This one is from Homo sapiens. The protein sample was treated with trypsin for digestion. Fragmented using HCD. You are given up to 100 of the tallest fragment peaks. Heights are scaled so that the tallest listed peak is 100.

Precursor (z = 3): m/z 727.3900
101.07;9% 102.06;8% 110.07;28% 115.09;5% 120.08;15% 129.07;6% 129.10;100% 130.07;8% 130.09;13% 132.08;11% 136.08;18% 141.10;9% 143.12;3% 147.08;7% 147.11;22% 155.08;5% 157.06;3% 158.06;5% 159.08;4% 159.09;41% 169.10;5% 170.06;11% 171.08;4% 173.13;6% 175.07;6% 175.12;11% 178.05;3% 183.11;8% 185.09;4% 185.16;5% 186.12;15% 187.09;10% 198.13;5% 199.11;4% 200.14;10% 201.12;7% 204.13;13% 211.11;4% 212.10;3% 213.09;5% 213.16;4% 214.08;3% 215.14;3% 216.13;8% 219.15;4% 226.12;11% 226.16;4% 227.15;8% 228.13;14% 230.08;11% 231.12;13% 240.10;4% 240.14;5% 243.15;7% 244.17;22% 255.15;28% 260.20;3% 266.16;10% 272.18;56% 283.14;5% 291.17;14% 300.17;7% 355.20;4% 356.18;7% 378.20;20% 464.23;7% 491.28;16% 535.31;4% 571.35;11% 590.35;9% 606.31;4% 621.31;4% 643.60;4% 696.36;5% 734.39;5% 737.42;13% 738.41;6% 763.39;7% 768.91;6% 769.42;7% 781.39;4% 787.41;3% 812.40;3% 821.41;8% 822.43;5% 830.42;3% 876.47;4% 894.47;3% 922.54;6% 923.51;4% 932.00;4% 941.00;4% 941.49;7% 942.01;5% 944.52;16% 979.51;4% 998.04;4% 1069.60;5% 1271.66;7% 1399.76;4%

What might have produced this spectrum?
WIESKHKSDFGKFVLSSGK
Certainty: secure, 99%

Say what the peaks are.
Imm-E at 102.06; Imm-H at 110.07; Imm-F at 120.08; y1-H2O+ at 129.10; y1-NH3+ at 130.09; y1+ at 147.11; Imm-W at 159.09; y2-H2O+ at 186.12; y2+ at 204.13; a2+ at 272.18; y3+ at 291.17; b2+ at 300.17; y4+ at 378.20; y5+ at 491.28; y10++ at 535.31; y6+ at 590.35; b10-NH3++ at 621.31; y7+ at 737.42; b6-H2O+ at 763.39; y14++ at 768.91; b6+ at 781.39; y16++ at 876.47; y9+ at 922.54; y17-H2O++ at 932.00; y17++ at 941.00; y17++ iso1 at 941.49; y10+ at 1069.60; y12+ at 1271.66; y13+ at 1399.76

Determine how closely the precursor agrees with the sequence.
Compared with the calculated m/z (727.3881), the error amounts to +2.6 ppm.

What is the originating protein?
Calreticulin (CALR, P27797), residues 37 to 55.